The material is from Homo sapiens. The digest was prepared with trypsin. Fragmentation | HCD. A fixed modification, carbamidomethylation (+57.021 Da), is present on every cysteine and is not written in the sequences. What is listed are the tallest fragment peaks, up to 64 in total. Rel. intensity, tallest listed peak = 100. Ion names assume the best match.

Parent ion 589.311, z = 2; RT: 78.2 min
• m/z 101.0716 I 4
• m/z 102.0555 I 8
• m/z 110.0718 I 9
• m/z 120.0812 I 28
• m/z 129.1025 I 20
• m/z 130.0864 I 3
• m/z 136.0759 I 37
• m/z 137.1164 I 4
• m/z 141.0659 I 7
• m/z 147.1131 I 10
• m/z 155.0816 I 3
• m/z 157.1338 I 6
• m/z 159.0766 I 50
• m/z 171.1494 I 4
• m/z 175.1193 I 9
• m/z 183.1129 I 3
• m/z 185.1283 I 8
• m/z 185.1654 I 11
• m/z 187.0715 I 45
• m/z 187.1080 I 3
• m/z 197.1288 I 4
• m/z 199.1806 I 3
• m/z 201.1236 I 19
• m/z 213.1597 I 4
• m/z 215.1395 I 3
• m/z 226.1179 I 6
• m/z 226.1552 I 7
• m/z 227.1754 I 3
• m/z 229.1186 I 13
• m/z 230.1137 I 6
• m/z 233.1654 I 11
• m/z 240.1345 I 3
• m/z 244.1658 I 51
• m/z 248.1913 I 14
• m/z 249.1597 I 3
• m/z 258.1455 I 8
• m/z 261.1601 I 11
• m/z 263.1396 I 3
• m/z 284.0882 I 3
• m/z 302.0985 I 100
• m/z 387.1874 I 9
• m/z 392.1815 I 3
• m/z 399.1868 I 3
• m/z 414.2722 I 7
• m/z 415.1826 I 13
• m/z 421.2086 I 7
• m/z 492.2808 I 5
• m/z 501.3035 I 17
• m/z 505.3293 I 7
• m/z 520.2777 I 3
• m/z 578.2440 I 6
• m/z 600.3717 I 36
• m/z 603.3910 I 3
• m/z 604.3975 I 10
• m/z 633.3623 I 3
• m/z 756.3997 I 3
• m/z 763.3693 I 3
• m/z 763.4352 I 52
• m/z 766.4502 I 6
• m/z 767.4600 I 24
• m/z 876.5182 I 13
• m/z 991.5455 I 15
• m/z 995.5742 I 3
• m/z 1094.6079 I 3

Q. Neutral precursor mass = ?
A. The expression (m/z − 1.00728) × 2 evaluates to 1176.607 Da.

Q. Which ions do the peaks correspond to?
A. 129.1025 y(1)-H2O, 130.0864 y(1)-NH3, 136.0759 imm Y, 147.1131 y(1), 159.0766 a(2), 187.0715 b(2), 187.1080 int VS, 201.1236 int N[Deamidated]L-CO, 226.1552 y(2)-H2O, 229.1186 int N[Deamidated]L, 240.1345 int SGL-H2O, 244.1658 y(2), 258.1455 int SGL, 263.1396 int YV, 284.0882 b(3)-H2O, 302.0985 b(3), 387.1874 a(4), 392.1815 int N[Deamidated]LY, 414.2722 y(4), 415.1826 b(4), 501.3035 y(5), 578.2440 b(5), 600.3717 y(6), 763.4352 y(7), 876.5182 y(8), 991.5455 y(9)

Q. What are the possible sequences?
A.
1) DAN[Deamidated]LYVSGLPK | near certain

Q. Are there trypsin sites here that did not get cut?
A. Missed cleavages: none.

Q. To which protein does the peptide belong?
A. ELAV-like protein 4 (ELAVL4, P26378), residues 136 to 146; number of other genes with the same peptide: 2.